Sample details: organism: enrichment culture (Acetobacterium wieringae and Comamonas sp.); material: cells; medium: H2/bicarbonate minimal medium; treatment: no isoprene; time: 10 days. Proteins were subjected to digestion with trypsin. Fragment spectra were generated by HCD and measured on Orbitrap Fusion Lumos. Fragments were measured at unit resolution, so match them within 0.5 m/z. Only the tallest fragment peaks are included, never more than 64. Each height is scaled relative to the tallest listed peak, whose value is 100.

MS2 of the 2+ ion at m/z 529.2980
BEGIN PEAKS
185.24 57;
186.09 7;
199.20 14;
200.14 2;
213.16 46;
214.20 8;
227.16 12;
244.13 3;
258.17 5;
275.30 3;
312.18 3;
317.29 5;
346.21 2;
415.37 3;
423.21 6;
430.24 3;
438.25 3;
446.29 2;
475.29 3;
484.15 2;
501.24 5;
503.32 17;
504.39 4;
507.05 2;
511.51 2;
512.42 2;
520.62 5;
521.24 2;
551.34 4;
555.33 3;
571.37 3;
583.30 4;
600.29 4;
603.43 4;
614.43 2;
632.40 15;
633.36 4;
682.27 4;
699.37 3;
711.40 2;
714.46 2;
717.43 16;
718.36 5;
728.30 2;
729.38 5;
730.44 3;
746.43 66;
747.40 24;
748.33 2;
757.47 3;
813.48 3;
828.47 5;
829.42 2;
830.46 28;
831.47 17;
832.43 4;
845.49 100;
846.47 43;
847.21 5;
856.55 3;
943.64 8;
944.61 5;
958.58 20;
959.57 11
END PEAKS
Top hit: VLVNEGEAVK, almost certain
PTMs: none
Molecular formula: C46H80N12O16
Precursor error: -0.1 ppm
Explained intensity: 66%
Bond coverage: 7 of 9
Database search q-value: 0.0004
Measured neutral mass: 1056.581 Da
Peak labels: a2 = 185.24, b2 = 213.16, b3 = 312.18, y3 = 317.29, y4 = 446.29, y5 = 503.32, y5 iso1 = 504.39, b5 = 555.33, y6-H2O = 614.43, y6 = 632.40, y6 iso1 = 633.36, y7-NH3 = 729.38, y7-NH3 iso1 = 730.44, y7 = 746.43, y7 iso1 = 747.40, y8-NH3 = 828.47, y8-NH3 iso1 = 829.42, y8 = 845.49, y8 iso1 = 846.47, y9 = 958.58, y9 iso1 = 959.57